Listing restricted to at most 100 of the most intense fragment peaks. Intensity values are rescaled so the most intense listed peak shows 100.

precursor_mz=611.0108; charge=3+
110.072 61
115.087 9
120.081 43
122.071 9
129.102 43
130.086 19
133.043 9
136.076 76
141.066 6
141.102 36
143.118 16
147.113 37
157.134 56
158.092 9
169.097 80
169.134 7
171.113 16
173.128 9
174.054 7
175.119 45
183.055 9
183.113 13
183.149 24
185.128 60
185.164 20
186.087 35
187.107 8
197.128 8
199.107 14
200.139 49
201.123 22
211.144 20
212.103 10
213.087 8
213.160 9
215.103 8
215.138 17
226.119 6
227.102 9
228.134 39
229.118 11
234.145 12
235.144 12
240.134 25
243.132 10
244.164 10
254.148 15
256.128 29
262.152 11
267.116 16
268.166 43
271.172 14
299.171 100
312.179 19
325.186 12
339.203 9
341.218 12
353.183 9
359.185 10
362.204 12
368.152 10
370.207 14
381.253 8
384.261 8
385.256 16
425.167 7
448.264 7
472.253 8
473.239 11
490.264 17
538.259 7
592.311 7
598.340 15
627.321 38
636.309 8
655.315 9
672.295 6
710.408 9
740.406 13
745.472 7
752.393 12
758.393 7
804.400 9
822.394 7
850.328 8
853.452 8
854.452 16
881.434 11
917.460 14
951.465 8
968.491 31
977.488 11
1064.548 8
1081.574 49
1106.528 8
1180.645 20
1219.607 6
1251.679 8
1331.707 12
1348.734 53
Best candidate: IANIAPAVLNNIHQQSK, probability 0.98
Modified residues: none | Elemental formula: C80H135N25O24 | Calculated monoisotopic mass: 1830.0112 Da | Precursor mass error: -0.3 ppm | Matched intensity: 42% | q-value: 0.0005 | Neutral mass: 1830.011 Da
Labelled peaks:
b3: 299.171
imm(H): 110.072
b2: 185.128
a2: 157.134
y12: 1348.734
y9: 1081.574
internal PAV: 268.166
y1-H2O: 129.102
y5: 627.321
y1: 147.113
y8: 968.491
internal APA: 240.134
y10: 1180.645
y1-NH3: 130.086
y4: 490.264
y7: 854.452
internal ANIA: 370.207
y6: 740.406
y2: 234.145
y12-NH3: 1331.707
y3: 362.204
y4-NH3: 473.239
internal APAV: 339.203
y8-NH3: 951.465
y4-H2O: 472.253
y11: 1251.679
y9-NH3: 1064.548
internal PAVL: 381.253

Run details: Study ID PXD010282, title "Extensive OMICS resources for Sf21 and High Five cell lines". Species in the dataset: Spodoptera frugiperda and Trichoplusia ni. Sample conditions: strain: Sf21; material: cells; extract: tryptic peptides, high pH reversed-phase prefractionated; method: MaxQuant Andromeda peak list, HCD FTMS. The protease used was trypsin. Where isotope peaks gave a fragment's charge, it was converted to its singly charged m/z.